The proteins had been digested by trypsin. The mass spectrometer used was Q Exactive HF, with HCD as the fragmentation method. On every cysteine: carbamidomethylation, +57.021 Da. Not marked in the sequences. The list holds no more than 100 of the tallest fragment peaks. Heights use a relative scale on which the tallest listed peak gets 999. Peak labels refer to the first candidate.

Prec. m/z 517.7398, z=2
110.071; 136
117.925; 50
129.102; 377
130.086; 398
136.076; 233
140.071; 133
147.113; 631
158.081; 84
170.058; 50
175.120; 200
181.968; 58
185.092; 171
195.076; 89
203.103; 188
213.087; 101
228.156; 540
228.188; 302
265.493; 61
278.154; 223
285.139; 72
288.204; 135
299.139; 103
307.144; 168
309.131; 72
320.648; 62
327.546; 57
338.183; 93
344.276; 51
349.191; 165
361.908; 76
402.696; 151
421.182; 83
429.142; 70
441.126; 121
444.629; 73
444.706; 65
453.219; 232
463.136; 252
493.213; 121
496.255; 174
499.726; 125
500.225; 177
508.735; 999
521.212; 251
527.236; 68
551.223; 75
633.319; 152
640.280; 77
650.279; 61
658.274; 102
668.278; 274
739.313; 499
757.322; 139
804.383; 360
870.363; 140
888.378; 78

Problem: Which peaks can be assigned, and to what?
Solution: 147.113 -> y1 +K, 278.154 -> y2 +M, 349.191 -> y3 +A, 496.255 -> y4 +F, 633.319 -> y5 +H, 804.383 -> y7 +GN, 402.696 -> y7++, 453.219 -> y8++ +T, 757.322 -> b7, 888.378 -> b8 +M, 129.102 -> y1-H2O, 130.086 -> y1-NH3, 444.706 -> y8-NH3++, 213.087 -> b2-H2O, 521.212 -> b5-H2O, 668.278 -> b6-H2O, 739.313 -> b7-H2O, 870.363 -> b8-H2O, 203.103 -> a2, 508.735 -> parent-H2O++, 309.131 -> int. GNH, 110.071 -> imm(H)

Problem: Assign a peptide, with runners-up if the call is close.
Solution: ETGNHFAMK - 0.99

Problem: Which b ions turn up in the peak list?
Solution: b7 and b8.

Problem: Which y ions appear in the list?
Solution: y1, y2, y3, y4, y5, y7 and y8.